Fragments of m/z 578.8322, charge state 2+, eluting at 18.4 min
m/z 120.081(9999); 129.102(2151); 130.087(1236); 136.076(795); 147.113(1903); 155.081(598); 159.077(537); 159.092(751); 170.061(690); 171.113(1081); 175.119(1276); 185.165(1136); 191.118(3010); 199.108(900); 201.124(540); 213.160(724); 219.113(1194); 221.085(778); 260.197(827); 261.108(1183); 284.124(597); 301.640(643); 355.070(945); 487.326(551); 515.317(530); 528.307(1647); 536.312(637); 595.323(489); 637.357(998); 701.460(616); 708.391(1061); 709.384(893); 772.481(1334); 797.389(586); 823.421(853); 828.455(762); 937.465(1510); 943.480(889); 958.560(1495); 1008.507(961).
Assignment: TPGEATIGALVK
Probability: 99%
Chemical formula: C51H89N13O17 | Calculated mass: 1155.6499 Da | Precursor mass error: -0.1 ppm | Cleavages seen: 6 of 11 | Residues whose order the peaks leave open: G3-E4, T6-I7, G8-V11
Fragment annotation: y1 +K (147.113); y5 (487.326); y7 +TI (701.460); y8 +A (772.481); y10 +GE (958.560); y11++ +P (528.307); b2 +TP (199.108); y1-H2O (129.102); y1-NH3 (130.087); a2 (171.113); int(PGE) (284.124)

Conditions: Proteins were proteolysed with trypsin. Spectra were recorded on Q Exactive HF using HCD fragmentation.